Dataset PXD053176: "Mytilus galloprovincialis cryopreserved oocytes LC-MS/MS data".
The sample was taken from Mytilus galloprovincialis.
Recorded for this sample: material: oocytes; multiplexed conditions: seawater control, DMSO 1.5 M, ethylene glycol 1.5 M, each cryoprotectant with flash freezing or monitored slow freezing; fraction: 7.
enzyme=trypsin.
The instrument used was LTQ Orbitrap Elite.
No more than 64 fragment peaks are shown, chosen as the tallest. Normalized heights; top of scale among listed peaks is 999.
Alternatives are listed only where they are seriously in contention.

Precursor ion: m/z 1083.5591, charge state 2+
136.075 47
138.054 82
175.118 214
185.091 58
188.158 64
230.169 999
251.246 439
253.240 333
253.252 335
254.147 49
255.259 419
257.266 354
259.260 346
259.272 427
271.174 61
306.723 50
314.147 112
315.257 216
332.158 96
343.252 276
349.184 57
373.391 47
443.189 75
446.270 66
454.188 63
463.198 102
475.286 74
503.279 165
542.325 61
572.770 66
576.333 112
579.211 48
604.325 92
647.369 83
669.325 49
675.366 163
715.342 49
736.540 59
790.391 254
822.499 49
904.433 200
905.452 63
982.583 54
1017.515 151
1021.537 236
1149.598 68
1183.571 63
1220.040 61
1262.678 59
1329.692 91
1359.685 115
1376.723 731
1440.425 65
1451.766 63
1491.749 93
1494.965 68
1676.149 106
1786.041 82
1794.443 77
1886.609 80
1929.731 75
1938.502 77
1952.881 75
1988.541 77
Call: [TMT6plex]-LC[Carbamidomethyl]TAN[Deamidated]NLQPSFMIGTLR
ID confidence: confident
Precursor error: -6.4 ppm; Bonds covered: 10 of 16; Precursor neutral mass: 2165.104 Da; Stretches of unproven order: P9-I13, G14-L16
Matched peaks:
136.075 47 ?
138.054 82 ?
175.118 214 y1
185.091 58 ?
188.158 64 ?
230.169 999 tag ion
251.246 439 ?
253.240 333 ?
253.252 335 ?
254.147 49 ?
255.259 419 ?
257.266 354 ?
259.260 346 ?
259.272 427 ?
271.174 61 y2-NH3
306.723 50 ?
314.147 112 int PSF-H2O
315.257 216 a1
332.158 96 int PSF
343.252 276 b1
349.184 57 ?
373.391 47 ?
443.189 75 ?
446.270 66 y4
454.188 63 ?
463.198 102 int PSFM
475.286 74 a2
503.279 165 b2
542.325 61 y5-NH3
572.770 66 ?
576.333 112 a3
579.211 48 ?
604.325 92 b3
647.369 83 a4
669.325 49 ?
675.366 163 b4
715.342 49 ?
736.540 59 ?
790.391 254 b5
822.499 49 ?
904.433 200 b6
905.452 63 ?
982.583 54 ?
1017.515 151 b7
1021.537 236 y9
1149.598 68 y10
1183.571 63 ?
1220.040 61 ?
1262.678 59 y11
1329.692 91 ?
1359.685 115 y12-NH3
1376.723 731 y12
1440.425 65 ?
1451.766 63 ?
1491.749 93 y13
1494.965 68 ?
1676.149 106 ?
1786.041 82 ?
1794.443 77 ?
1886.609 80 ?
1929.731 75 ?
1938.502 77 ?
1952.881 75 ?
1988.541 77 ?